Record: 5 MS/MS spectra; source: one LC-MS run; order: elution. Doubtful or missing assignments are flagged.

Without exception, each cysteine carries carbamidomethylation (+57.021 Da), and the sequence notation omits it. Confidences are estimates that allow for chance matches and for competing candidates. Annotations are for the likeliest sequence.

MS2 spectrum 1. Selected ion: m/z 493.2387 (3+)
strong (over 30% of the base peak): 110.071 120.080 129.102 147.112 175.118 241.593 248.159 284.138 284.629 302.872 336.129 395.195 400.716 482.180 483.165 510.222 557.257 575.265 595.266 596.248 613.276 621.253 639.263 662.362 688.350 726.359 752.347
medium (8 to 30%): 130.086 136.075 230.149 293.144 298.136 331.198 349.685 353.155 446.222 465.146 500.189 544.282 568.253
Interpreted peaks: 147.112: y1 +K, 248.159: y2 +T, 395.195: y3 +M(ox), 510.222: y4 +D, 639.263: y5 +E, 752.347: y6 +I, 353.155: b3 +QSH, 500.189: b4 +M(ox), 613.276: b5 +L, 726.359: b6 +L, 129.102: y1-18, 130.086: y1-17, 230.149: y2-18, 331.198: y3-64, 446.222: y4-64, 575.265: y5-64, 621.253: y5-18, 688.350: y6-64, 336.129: b3-17, 482.180: b4-18, 483.165: b4-17, 241.593: b4-18(2+), 595.266: b5-18, 596.248: b5-17, 298.136: b5-18(2+), 662.362: b6-64, 110.071: imm H
Proposed peptides: {"QSHM(ox)LLIEDM(ox)TK": "99%"}
Modifications: oxidation on M4 and oxidation on M10
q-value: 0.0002
Order taken from the database: Q1-H3

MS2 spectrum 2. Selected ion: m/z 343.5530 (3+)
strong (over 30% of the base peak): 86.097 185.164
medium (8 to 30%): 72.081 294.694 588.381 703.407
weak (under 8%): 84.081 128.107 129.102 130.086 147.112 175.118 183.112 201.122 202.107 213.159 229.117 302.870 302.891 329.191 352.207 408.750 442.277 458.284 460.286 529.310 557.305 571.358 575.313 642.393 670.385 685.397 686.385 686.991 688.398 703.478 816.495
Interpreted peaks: 147.112: y1 +K, 460.286: y4 +NKA, 588.381: y5 +K, 294.694: y5(2+), 458.284: y8(2+) +DVL, 229.117: b2 +LD, 129.102: y1-18, 130.086: y1-17, 442.277: y4-18, 571.358: y5-17, 201.122: a2, 185.164: int(VL-28), 213.159: int(VL), 72.081: imm V, 84.081: imm K-17, 86.097: imm L/I
Proposed peptides: {"LDVLKNKAK": "90%"}
Modifications: none
Order taken from the database: V3-L4, N6-A8

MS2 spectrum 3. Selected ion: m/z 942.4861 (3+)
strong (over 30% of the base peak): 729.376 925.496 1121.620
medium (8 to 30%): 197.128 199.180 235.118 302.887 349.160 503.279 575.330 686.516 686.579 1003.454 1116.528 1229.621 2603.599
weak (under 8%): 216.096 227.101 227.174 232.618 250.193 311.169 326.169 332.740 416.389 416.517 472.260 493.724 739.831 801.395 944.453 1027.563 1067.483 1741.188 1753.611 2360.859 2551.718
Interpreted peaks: 503.279: y4, 729.376: y6 +PE, 925.496: y8 +PV, 1121.620: y10 +PV, 227.174: b2 +LI, 575.330: b5 +PHN, 1027.563: b10, 1229.621: b12 +SD, 199.180: a2, 197.128: int(PV), 216.096: int(TN), 227.101: int(PE), 235.118: int(PH), 311.169: int(NPV), 326.169: int(VPE), 349.160: int(PHN)
Proposed peptides: {"LIPHNPNAGLSDLM(ox)TNPVPVPEVQEK": "90%"}
Modifications: oxidation on M14
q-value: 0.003
Order taken from the database: P3-N5, P6-L10, S11-D12, L13-N16, P17-V18, P19-V20, P21-E22, V23-K26

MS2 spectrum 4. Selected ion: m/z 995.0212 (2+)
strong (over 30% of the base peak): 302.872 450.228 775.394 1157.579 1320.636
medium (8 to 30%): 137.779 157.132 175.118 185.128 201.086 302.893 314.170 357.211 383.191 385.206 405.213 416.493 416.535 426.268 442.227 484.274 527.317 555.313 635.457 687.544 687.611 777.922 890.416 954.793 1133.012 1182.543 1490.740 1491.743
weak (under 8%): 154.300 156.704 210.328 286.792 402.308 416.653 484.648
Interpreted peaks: no ion series assigned
Proposed peptides: unidentified

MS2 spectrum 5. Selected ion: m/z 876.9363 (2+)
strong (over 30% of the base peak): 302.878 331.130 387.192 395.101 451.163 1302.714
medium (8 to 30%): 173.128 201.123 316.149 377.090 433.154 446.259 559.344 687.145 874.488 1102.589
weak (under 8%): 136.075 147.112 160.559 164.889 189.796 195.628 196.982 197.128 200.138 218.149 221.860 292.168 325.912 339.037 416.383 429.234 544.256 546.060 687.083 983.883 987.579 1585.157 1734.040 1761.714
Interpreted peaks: no ion series assigned
Proposed peptides: unidentified

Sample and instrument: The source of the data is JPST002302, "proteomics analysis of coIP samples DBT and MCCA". Origin (species): Mus musculus. Sample conditions: genotype: wild type; treatment: anti-MCCA antibody pull-down. Proteins were digested with trypsin. The measurements used Q Exactive as the mass spectrometer and HCD for fragmentation.